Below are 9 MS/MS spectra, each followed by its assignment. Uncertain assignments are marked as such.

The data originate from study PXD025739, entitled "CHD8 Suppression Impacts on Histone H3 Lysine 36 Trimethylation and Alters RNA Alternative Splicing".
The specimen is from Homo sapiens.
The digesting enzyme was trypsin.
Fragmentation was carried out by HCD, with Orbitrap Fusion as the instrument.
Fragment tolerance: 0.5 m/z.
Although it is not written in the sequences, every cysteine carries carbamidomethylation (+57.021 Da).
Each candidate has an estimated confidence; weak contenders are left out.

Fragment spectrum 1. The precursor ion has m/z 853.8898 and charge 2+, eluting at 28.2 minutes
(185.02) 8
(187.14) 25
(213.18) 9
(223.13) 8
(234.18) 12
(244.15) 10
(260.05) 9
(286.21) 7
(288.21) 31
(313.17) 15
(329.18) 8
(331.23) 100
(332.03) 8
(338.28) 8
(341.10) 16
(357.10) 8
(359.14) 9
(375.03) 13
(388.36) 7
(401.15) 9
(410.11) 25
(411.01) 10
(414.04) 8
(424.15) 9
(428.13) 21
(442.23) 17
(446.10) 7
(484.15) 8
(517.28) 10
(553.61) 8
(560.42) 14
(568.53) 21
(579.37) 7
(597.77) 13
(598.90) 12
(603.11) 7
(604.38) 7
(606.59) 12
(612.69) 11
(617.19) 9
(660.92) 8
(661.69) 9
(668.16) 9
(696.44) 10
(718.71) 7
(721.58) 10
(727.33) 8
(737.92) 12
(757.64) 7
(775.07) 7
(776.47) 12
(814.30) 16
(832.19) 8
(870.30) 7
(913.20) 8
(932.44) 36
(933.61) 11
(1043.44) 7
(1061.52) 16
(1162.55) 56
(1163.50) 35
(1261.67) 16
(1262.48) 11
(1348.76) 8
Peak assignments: 187.14 is b2, 234.18 is y2, 244.15 is b3, 313.17 is y3-H2O, 331.23 is y3, 341.10 is b4-H2O, 359.14 is b4, 428.13 is b5-H2O, 442.23 is y4-NH3, 446.10 is b5, 517.28 is a6, 560.42 is y5, 776.47 is y7, 814.30 is b9-H2O, 932.44 is y9, 933.61 is y9 M+1, 1043.44 is y10-H2O, 1061.52 is y10, 1162.55 is y11, 1163.50 is y11 M+1, 1261.67 is y12, 1262.48 is y12 M+1, 1348.76 is y13
Rank 1: ADGN[Deamidated]SVTQ[Deamidated]GVDTTQPSK 99%
Precursor mass error: +0.5 ppm
Share of listed intensity explained: 54%
Cleavages seen: 11 of 16
Observed mass: 1705.765 Da
Stretches of unproven order: A1-D2, G9-V10, D11-T12, T13-Q14, S16-K17

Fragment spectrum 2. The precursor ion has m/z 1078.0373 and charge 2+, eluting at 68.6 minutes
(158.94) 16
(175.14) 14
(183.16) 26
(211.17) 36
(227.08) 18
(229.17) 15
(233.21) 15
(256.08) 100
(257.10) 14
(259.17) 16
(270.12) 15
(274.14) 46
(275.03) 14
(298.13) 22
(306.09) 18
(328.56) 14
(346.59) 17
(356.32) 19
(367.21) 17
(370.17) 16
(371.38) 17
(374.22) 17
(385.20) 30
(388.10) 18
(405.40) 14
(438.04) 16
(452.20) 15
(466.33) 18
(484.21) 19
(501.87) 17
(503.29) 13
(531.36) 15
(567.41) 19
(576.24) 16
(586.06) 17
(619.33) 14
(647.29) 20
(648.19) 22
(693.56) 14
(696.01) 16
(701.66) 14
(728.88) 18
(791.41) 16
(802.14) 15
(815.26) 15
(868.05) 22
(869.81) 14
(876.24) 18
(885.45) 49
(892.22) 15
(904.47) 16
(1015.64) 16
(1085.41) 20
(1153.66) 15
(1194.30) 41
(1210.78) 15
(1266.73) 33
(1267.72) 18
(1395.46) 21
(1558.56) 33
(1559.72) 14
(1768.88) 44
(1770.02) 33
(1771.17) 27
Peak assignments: 175.14 is y1 or b2, 256.08 is b3-H2O, 274.14 is b3, 306.09 is y2, 388.10 is y3-NH3, 405.40 is y3, 466.33 is b5-H2O, 484.21 is b5, 647.29 is y5, 904.47 is y7, 1266.73 is y10, 1267.72 is y10 M+1, 1395.46 is y11, 1558.56 is y12, 1559.72 is y12 M+1, 1768.88 is y14, 1770.02 is y14 M+1
Rank 1: SSVLPLYENTFQELQ[Deamidated]VMR 95%
Precursor mass error: -3.1 ppm
Share of listed intensity explained: 35%
Cleavages seen: 10 of 17
Observed mass: 2154.060 Da
Stretches of unproven order: S1-V3, N9-F11, Q12-E13, L14-Q15, M17-R18

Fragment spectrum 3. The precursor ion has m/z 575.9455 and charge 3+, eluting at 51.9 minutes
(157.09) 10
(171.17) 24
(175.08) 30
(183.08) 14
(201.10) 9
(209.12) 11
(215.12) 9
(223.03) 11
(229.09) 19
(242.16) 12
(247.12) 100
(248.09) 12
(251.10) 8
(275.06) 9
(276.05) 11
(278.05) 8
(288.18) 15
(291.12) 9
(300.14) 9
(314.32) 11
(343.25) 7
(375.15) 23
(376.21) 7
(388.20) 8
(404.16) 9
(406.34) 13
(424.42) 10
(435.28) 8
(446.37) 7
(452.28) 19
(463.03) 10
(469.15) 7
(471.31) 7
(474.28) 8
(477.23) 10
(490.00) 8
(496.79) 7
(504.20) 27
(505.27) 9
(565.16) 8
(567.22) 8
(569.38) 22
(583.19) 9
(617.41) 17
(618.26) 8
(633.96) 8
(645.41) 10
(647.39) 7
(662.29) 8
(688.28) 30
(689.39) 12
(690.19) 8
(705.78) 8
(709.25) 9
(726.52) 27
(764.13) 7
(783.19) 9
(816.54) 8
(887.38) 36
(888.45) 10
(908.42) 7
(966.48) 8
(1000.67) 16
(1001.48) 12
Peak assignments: 157.09 is y1-H2O, 175.08 is y1, 375.15 is y3, 376.21 is y3 M+1, 435.28 is y8-H2O²⁺, 504.20 is y4, 505.27 is y4 M+1, 569.38 is y10²⁺, 617.41 is y5, 618.26 is y5 M+1, 662.29 is y12²⁺, 688.28 is y6, 689.39 is y6 M+1, 709.25 is b6-NH3, 887.38 is y8, 888.45 is y8 M+1
Rank 1: CLEN[Deamidated]AHLAQALEAER 80%
Observed mass: 1724.815 Da

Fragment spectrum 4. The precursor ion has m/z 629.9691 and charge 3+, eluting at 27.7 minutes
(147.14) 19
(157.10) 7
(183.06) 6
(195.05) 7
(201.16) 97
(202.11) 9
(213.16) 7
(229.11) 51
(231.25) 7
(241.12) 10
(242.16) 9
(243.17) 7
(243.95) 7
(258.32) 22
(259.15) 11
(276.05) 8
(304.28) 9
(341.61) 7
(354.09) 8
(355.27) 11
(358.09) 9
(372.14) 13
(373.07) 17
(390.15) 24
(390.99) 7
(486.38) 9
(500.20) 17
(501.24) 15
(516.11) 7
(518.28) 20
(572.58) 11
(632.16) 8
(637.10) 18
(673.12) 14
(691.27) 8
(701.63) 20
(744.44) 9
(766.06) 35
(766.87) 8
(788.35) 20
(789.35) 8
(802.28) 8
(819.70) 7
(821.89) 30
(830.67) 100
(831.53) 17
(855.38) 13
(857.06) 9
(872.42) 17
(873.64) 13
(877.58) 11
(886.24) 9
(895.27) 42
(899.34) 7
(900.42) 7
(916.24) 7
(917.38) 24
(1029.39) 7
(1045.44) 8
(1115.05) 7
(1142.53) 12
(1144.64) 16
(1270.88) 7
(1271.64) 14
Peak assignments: 147.14 is y1, 201.16 is a2, 229.11 is b2, 276.05 is y2, 358.09 is b3, 372.14 is y3-H2O, 390.15 is y3, 390.99 is y3 M+1, 518.28 is y4, 572.58 is y9²⁺ or b9²⁺, 637.10 is y10²⁺, 701.63 is y11²⁺, 744.44 is y6, 766.06 is y12²⁺, 830.67 is y13²⁺, 872.42 is y7, 895.27 is y14²⁺
Rank 1: VEEEEERN[Deamidated]QILQNEK 60%; VEEEEERNQ[Deamidated]ILQNEK 25%
Observed mass: 1886.885 Da

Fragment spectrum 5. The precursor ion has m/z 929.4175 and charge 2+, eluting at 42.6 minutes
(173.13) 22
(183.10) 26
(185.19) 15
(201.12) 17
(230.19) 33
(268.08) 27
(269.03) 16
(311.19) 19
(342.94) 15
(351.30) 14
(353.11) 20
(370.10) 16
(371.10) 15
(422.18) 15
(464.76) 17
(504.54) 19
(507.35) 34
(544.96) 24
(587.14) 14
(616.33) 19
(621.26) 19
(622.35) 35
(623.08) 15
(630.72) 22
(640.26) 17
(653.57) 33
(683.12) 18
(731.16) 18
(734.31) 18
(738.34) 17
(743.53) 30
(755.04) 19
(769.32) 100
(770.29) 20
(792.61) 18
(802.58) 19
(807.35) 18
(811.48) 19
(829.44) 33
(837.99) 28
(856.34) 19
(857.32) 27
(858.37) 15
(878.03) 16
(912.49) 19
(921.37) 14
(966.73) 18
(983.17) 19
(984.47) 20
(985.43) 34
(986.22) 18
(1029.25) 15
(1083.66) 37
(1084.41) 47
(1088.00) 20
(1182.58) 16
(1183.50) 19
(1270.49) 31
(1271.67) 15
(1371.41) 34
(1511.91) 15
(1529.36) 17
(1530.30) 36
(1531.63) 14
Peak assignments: 173.13 is a2, 183.10 is b2-H2O, 201.12 is b2, 311.19 is b3-H2O, 351.30 is y3, 507.35 is y4, 622.35 is y5, 769.32 is y6, 770.29 is y6 M+1, 829.44 is y15²⁺, 856.34 is y7, 984.47 is b10-H2O, 985.43 is y8, 1084.41 is y9, 1183.50 is y10, 1270.49 is y11, 1271.67 is y11 M+1, 1371.41 is y12
Rank 1: VTQGTTSVVQ[Deamidated]SFN[Deamidated]RGDC 90%
Precursor mass error: -0.3 ppm
Share of listed intensity explained: 37%
Cleavages seen: 11 of 16
Observed mass: 1856.820 Da
Stretches of unproven order: V1-T2, Q3-T5, G15-C17

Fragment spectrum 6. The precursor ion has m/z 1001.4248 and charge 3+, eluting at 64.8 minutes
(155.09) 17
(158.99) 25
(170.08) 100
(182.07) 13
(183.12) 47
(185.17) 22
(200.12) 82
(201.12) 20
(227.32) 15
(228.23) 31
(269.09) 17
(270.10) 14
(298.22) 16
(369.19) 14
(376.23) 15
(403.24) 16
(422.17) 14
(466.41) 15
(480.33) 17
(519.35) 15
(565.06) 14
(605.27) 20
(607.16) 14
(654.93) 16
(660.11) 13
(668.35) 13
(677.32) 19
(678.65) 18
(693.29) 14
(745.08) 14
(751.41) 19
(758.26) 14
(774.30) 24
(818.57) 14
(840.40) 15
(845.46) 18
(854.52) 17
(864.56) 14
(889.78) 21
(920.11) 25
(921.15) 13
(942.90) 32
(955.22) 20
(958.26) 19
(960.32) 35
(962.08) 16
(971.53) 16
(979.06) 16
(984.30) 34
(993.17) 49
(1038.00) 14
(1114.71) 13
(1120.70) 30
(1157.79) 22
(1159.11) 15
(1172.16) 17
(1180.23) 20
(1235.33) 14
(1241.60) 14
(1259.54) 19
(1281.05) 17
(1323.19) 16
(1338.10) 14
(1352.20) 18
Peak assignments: none
Rank 1: no confident match
Observed mass: 3001.253 Da

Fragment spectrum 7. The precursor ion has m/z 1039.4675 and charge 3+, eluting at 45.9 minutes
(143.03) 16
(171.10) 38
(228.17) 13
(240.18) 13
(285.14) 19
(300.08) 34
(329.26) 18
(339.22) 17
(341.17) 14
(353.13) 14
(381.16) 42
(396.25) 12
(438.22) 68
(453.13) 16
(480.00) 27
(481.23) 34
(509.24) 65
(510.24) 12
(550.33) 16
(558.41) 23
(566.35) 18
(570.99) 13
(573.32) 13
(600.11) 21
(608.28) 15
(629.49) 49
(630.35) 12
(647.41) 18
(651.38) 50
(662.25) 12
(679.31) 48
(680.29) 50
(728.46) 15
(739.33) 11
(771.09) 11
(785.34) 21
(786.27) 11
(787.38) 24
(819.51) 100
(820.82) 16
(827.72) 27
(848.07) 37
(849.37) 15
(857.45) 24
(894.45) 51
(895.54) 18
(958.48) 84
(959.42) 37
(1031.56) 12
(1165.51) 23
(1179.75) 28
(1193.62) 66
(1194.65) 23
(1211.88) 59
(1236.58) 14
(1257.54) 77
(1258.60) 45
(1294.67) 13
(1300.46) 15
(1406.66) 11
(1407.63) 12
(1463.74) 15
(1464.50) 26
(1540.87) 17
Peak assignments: 143.03 is a2 or b3²⁺, 171.10 is b2, 329.26 is y3, 341.17 is b4, 438.22 is b5, 480.00 is y10²⁺, 573.32 is y5, 608.28 is b7, 629.49 is y13²⁺, 679.31 is b8, 771.09 is y16²⁺, 819.51 is y17²⁺, 848.07 is y18²⁺, 849.37 is b10, 958.48 is y10, 959.42 is y10 M+1, 1165.51 is b25²⁺, 1257.54 is y13, 1258.60 is y13 M+1, 1294.67 is b14
Rank 1: GLP[Oxidation]GPP[Oxidation]GAP[Oxidation]GP[Oxidation]QGFQGPPGEP[Oxidation]GEP[Oxidation]GASGPM[Oxidation]GPR 35%
Observed mass: 3115.381 Da

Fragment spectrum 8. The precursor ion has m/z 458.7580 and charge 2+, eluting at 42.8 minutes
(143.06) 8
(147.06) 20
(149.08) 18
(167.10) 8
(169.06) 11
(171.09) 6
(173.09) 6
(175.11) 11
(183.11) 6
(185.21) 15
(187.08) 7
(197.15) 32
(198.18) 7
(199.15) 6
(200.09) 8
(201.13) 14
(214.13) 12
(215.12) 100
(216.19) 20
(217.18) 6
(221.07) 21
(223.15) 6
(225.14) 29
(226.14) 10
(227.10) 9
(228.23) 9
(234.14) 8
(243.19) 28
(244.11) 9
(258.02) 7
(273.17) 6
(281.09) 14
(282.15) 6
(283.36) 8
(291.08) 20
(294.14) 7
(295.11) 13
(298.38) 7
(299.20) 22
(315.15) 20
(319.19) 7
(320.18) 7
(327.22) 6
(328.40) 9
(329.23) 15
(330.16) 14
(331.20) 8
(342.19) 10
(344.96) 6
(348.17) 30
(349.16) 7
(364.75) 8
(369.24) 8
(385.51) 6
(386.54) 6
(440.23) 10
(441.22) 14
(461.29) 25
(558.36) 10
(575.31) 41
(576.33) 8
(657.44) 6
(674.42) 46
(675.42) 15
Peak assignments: 147.06 is y1, 215.12 is a2, 225.14 is b2-H2O, 243.19 is b2, 342.19 is b3, 440.23 is b4-NH3, 575.31 is y5, 576.33 is y5 M+1, 674.42 is y6, 675.42 is y6 M+1
Rank 1: KNVDQ[Deamidated]AIK 90%
Precursor mass error: -1.2 ppm
Share of listed intensity explained: 34%
Cleavages seen: 3 of 7
Observed mass: 915.501 Da
Stretches of unproven order: K1-N2, D4-I7

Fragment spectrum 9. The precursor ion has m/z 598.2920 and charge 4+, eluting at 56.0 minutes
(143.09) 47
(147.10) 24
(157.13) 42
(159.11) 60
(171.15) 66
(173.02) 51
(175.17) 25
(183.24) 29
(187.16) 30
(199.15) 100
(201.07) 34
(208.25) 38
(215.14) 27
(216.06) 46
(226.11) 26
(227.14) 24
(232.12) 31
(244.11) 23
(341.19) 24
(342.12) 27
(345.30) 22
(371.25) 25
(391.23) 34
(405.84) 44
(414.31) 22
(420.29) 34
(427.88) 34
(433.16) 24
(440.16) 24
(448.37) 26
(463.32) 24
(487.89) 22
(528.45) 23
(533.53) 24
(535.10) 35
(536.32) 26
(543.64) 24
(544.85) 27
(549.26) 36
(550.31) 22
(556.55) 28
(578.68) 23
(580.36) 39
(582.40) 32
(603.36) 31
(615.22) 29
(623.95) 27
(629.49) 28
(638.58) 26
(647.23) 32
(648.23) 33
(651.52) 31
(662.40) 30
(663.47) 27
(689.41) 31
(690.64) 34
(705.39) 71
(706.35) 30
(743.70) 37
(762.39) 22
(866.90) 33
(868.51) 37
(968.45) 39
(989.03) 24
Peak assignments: none
Rank 1: unidentified
Observed mass: 2389.139 Da